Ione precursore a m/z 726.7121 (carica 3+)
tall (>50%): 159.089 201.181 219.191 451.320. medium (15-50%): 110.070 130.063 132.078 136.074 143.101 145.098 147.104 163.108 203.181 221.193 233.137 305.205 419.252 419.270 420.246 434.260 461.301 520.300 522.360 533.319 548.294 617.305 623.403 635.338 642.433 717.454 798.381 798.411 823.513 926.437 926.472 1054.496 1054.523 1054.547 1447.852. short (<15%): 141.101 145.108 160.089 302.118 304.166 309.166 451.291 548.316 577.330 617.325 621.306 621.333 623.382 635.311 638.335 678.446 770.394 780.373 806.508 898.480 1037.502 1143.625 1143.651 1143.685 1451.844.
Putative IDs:
1. (+304.21)-NESYQQWDSLTAK(+304.21) - 0.99
Elemental formula: C82[13C]14H148N24[15N]2O31; Theoretical neutral mass: 2177.1214 Da; Precursor mass error: -3.2 ppm; Backbone bonds with an ion: 10 of 12; Measured neutral mass: 2177.114 Da
Assignments:
m/z 451.320: y1
m/z 159.089: W immonium
m/z 623.403: y3
m/z 136.074: Y immonium
m/z 635.338: b3
m/z 522.360: y2
m/z 548.294: b2
m/z 926.437: b5
m/z 1054.523: b6
m/z 823.513: y5
m/z 419.252: b1
m/z 798.381: b4
m/z 520.300: a2
m/z 1037.502: b6-NH3
m/z 770.394: a4
m/z 617.325: b3-H2O
m/z 806.508: y5-NH3
m/z 780.373: b4-H2O

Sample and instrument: organism=Arachis hypogaea. Sample details: run type: fraction series; material: shell; extract: high-pH reversed-phase peptide fraction; itraq channels: mixed treatment conditions. Digestion of the proteins employed trypsin. Analysis was carried out on TripleTOF 5600.